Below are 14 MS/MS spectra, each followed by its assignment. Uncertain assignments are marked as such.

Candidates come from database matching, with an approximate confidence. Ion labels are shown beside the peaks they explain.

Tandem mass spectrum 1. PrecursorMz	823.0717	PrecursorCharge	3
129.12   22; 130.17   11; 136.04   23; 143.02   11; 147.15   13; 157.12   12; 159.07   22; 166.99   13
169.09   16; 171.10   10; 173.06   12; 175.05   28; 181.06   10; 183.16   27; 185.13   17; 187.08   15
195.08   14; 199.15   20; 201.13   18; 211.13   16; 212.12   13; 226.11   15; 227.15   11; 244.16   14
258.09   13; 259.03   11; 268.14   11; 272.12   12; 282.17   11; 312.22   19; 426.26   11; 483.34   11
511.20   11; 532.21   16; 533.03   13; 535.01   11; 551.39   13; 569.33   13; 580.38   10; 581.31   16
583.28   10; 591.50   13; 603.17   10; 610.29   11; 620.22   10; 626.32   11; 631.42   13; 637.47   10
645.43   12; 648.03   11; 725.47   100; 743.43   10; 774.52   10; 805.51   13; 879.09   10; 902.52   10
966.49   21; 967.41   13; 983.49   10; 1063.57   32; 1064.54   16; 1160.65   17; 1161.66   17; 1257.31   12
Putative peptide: none found

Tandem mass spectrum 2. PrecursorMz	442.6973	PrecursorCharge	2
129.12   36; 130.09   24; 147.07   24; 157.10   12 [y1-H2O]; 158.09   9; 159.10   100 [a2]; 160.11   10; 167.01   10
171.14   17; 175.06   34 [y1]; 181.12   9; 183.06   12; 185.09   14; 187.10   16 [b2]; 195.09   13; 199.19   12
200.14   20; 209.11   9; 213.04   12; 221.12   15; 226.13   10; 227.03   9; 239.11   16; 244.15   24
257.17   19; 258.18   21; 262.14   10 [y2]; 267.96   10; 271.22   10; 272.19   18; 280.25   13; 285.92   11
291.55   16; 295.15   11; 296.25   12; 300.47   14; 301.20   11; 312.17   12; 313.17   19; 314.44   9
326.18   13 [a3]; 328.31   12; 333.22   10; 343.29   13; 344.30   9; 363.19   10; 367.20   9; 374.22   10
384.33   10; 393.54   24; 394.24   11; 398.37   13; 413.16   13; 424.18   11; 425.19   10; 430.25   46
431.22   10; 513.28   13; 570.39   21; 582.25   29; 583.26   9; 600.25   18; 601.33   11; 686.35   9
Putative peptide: EGS(+79.97)AVVSR - 80%; else EGSAVVS(+79.97)R - 15%
Too few site-determining ions to place the modification firmly.

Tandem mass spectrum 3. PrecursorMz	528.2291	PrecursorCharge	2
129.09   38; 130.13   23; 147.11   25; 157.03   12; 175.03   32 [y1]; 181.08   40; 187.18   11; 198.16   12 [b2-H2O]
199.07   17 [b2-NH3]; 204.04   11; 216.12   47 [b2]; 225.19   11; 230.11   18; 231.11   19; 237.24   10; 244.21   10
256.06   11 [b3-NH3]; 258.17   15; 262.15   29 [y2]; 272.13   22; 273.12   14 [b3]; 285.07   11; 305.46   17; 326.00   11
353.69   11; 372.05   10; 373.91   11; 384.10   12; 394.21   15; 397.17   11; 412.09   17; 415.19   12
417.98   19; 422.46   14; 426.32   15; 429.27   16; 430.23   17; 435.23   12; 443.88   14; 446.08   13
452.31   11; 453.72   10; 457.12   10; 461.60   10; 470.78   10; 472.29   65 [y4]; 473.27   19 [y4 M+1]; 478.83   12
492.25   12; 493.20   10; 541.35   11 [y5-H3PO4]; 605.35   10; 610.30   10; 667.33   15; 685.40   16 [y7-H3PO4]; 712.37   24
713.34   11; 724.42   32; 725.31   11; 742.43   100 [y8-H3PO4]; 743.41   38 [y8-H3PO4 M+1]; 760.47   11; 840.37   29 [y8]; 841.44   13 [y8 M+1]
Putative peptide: SQGGSS(+79.97)PLSR - 90%; else SQGGS(+79.97)SPLSR - 5%
Too few site-determining ions to place the modification firmly.
Error: -0.8 ppm
Bond coverage: 5 of 9

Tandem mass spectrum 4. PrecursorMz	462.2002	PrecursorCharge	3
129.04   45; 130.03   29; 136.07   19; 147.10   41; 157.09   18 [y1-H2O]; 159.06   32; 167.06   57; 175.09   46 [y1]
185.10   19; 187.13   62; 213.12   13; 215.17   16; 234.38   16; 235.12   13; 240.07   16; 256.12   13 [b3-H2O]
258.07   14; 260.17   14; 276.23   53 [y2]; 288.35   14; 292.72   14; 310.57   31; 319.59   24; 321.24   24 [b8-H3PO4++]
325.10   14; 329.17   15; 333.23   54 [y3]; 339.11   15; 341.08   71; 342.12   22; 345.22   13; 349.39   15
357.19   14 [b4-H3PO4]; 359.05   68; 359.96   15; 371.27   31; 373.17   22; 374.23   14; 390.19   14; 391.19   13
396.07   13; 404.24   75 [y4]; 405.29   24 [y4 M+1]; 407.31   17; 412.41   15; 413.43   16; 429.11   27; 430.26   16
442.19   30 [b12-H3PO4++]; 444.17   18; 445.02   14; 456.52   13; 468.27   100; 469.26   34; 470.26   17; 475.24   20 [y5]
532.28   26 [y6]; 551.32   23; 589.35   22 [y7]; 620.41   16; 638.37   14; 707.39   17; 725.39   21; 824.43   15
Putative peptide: GSET(+79.97)LGGGGGGAAGTR - 55%; else GS(+79.97)ETLGGGGGGAAGTR - 45%
Too few site-determining ions to place the modification firmly.

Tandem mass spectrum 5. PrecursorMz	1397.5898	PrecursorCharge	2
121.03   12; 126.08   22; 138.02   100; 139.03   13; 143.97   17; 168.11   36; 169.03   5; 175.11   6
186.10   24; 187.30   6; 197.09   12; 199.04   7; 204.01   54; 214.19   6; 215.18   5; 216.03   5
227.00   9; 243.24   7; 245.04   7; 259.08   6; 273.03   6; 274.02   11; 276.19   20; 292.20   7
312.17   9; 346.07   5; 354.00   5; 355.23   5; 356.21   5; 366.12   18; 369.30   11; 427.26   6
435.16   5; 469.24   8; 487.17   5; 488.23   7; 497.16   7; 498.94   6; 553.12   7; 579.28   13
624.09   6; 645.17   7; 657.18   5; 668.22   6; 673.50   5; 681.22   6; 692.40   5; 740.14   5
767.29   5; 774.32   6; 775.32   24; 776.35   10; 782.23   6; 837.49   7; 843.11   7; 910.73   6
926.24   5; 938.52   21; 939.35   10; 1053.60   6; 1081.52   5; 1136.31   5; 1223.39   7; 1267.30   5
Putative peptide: no confident match

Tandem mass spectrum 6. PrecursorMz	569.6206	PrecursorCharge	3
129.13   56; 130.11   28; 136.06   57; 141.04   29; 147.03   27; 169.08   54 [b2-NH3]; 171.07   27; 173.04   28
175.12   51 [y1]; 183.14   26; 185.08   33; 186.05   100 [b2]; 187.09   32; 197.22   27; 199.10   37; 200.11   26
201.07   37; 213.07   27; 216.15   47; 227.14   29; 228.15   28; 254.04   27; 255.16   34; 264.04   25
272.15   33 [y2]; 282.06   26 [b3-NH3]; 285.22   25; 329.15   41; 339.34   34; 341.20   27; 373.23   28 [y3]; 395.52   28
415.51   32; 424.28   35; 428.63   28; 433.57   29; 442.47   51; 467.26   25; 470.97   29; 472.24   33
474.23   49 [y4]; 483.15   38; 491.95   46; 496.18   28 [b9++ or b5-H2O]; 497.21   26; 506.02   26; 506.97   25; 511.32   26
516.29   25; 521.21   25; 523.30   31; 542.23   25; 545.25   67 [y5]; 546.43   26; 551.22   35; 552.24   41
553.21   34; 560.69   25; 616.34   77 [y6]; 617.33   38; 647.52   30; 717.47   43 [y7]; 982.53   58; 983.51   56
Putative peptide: GQLTNIVS(+79.97)PTAATTPR - 90%
Error: -0.0 ppm
Bond coverage: 8 of 15

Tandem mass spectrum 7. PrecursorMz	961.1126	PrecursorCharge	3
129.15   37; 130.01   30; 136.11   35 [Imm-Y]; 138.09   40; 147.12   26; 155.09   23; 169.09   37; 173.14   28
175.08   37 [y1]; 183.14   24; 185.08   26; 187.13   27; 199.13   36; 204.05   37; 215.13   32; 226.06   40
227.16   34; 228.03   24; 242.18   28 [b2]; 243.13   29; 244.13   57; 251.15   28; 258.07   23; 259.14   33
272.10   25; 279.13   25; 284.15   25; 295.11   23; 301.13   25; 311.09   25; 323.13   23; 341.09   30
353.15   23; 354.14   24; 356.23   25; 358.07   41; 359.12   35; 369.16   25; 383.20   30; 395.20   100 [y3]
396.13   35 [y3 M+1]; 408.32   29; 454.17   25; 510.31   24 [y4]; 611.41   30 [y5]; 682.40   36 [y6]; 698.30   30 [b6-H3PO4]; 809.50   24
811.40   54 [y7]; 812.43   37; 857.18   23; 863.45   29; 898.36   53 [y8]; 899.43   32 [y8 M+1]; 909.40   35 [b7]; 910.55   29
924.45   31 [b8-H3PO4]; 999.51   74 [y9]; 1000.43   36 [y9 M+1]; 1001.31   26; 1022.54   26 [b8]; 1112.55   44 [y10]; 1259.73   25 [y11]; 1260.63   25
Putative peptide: KLS(+79.97)EEEILENQDLFLTSEATDYGR via the M+1 peak - 99%
Bond coverage: 13 of 23

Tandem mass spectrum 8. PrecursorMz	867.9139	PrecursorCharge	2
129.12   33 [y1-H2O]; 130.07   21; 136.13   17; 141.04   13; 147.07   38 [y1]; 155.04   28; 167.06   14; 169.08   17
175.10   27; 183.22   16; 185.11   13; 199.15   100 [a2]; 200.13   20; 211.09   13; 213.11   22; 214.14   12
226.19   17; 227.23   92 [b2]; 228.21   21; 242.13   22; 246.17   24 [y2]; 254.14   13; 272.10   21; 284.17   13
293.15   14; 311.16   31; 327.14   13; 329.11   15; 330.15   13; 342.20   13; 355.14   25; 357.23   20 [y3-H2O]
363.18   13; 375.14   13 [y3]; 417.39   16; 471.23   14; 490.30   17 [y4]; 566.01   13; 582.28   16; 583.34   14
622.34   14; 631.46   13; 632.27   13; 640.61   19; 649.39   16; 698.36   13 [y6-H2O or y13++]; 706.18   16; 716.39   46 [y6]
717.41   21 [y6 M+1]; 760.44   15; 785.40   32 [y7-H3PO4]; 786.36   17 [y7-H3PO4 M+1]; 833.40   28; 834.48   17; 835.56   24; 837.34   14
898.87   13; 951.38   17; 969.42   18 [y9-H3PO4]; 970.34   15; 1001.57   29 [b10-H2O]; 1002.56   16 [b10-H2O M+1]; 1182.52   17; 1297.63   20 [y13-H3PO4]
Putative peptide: LLLPGSSPSS(+79.97)PEDEVK - 70%; else LLLPGSS(+79.97)PSSPEDEVK - 10%; else LLLPGSSPS(+79.97)SPEDEVK - 10%
Too few site-determining ions to place the modification firmly.

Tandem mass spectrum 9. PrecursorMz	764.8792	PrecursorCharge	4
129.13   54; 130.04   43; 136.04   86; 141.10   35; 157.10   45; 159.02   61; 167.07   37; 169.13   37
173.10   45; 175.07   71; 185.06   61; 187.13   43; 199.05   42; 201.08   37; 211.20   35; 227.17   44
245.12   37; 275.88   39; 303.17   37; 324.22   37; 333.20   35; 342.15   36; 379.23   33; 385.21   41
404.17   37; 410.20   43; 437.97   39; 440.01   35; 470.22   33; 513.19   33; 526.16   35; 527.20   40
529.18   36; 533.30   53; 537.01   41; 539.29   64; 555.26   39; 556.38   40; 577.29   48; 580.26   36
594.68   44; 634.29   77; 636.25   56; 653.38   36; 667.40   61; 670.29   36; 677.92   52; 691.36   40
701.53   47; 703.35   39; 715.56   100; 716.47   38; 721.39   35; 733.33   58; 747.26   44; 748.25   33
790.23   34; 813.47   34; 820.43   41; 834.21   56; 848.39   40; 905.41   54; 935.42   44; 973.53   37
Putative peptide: no confident match

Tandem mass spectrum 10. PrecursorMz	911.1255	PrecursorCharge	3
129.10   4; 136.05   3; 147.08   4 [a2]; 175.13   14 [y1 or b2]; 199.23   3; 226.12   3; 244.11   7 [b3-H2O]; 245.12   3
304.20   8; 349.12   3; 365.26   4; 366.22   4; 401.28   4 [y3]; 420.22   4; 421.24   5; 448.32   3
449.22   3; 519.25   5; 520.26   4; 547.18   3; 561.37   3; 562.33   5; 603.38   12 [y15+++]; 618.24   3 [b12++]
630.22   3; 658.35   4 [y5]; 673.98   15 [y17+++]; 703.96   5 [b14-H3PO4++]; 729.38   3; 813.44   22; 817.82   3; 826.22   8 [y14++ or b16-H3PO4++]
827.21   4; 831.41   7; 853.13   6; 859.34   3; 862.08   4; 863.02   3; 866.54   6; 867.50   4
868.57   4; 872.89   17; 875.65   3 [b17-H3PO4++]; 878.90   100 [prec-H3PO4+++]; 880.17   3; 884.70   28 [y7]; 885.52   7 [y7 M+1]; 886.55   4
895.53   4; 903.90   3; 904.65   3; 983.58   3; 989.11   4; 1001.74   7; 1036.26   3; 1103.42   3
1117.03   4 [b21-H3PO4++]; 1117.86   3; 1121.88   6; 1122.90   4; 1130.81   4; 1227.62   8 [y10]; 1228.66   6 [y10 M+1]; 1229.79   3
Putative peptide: SSSLGNS(+79.97)PDRGPLRPFVPEQELLR - 45%; else SSS(+79.97)LGNSPDRGPLRPFVPEQELLR - 20%; else S(+79.97)SSLGNSPDRGPLRPFVPEQELLR - 15%; else SS(+79.97)SLGNSPDRGPLRPFVPEQELLR - 15%
Too few site-determining ions to place the modification firmly.

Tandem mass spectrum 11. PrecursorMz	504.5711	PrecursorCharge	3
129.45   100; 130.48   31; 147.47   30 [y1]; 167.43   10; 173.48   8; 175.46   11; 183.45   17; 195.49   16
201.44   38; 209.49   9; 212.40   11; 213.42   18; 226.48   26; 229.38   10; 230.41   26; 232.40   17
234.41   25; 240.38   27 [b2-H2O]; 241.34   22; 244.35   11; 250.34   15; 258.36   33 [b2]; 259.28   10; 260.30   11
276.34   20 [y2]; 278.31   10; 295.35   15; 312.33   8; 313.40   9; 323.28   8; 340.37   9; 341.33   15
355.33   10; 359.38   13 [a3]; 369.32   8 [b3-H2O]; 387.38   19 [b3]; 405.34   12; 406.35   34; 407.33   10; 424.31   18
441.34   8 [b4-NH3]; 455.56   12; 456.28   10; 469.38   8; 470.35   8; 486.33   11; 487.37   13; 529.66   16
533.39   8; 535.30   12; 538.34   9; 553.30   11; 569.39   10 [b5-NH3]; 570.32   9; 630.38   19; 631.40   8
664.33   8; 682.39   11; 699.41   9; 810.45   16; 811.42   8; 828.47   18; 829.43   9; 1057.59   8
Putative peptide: EQEAQET(+79.97)LVKEK - 99%
Error: -0.1 ppm
Bond coverage: 4 of 11

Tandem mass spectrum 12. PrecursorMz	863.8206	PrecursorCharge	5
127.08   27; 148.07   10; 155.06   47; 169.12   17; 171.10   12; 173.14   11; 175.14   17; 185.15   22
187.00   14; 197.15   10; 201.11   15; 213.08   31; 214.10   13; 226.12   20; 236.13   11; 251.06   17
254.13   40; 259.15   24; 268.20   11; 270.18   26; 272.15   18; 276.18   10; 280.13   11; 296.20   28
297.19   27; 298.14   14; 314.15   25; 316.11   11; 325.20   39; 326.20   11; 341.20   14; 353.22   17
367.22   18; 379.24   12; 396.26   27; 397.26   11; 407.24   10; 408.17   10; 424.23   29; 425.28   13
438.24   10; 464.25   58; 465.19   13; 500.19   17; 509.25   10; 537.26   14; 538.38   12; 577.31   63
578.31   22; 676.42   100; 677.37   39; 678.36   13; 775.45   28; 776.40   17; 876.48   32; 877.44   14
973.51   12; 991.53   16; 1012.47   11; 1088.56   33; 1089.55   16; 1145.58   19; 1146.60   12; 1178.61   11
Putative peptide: no confident match

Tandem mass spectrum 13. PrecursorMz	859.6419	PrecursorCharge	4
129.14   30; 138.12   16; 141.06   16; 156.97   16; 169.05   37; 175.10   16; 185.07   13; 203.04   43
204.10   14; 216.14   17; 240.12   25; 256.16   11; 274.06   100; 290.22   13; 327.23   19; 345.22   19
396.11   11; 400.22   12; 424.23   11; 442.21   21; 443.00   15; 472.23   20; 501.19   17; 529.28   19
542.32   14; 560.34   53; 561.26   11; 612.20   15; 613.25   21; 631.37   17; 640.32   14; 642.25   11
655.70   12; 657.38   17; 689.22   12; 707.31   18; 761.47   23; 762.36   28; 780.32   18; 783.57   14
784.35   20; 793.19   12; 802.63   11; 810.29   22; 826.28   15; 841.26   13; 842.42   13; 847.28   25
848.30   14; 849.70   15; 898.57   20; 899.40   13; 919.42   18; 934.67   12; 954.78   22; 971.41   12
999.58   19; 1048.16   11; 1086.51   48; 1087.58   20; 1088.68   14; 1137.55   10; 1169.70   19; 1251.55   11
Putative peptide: no peptide assigned

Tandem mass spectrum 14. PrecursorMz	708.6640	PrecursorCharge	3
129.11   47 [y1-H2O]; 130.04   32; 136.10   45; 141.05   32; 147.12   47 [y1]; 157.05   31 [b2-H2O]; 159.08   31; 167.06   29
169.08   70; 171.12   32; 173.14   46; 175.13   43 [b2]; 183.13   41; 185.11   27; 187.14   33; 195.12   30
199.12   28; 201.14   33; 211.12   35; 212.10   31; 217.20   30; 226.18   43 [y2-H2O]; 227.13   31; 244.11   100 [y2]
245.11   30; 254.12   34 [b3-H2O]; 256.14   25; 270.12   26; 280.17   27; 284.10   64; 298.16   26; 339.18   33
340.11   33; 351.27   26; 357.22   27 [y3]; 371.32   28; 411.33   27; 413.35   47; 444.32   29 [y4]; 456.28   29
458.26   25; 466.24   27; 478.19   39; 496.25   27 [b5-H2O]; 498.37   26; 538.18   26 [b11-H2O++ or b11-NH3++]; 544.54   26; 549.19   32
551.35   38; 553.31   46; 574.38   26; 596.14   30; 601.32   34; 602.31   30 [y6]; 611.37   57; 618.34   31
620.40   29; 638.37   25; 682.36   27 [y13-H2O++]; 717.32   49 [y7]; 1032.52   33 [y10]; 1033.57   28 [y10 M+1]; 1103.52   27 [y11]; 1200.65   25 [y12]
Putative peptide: SSPLEASAT(+79.97)PADSLDSASLPK - 45%; else SS(+79.97)PLEASATPADSLDSASLPK - 30%; else SSPLEAS(+79.97)ATPADSLDSASLPK - 20%
Too few site-determining ions to place the modification firmly.

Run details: The sample under study is from Mus musculus. MS instrument: Orbitrap Fusion Lumos. Expect fragment mass errors of up to 0.5 m/z.